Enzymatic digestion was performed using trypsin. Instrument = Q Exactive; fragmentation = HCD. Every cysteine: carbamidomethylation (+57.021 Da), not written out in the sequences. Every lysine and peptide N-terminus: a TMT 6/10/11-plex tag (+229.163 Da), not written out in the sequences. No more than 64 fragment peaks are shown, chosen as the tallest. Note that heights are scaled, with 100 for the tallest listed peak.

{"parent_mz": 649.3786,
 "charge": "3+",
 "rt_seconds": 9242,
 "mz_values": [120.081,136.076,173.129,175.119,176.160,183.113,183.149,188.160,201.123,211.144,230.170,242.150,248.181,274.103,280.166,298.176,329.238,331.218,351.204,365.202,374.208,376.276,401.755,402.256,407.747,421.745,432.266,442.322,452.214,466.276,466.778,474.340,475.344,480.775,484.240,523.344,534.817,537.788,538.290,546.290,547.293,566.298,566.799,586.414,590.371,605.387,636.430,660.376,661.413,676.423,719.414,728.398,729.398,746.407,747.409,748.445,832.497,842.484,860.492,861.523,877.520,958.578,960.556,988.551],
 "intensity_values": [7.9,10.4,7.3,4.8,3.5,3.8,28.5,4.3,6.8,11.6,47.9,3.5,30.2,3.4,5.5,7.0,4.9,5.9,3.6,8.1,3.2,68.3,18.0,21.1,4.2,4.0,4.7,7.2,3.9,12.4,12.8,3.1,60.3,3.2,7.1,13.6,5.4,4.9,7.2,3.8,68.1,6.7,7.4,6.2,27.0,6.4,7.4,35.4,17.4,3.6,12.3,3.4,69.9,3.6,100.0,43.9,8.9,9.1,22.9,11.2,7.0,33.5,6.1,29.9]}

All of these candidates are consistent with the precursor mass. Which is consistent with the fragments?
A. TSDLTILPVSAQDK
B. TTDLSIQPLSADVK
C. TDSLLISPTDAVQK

The peptide is TTDLSIQPLSADVK (B). Per candidate, the matched b and y ions number 4 for A, 14 for B and 2 for C.

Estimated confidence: 99%
Annotated peaks:
mz,ion
173.13,internal LS-CO
183.11,internal LS-H2O
183.15,internal PL-CO
201.12,internal LS
211.14,internal PL
230.17,cleaved tag
242.15,internal IQ
274.10,internal SAD
280.17,internal PLS-H2O
298.18,internal PLS
331.22,b1
376.28,y1
432.27,b2
475.34,y2
484.24,internal PLSAD
534.82,y8-H2O++
547.29,b3
590.37,y3
660.38,b4
661.41,y4
719.41,a5
729.40,b5-H2O
747.41,b5
748.45,y5
832.50,a6
842.48,b6-H2O
860.49,b6
861.52,y6
958.58,y7
960.56,a7
988.55,b7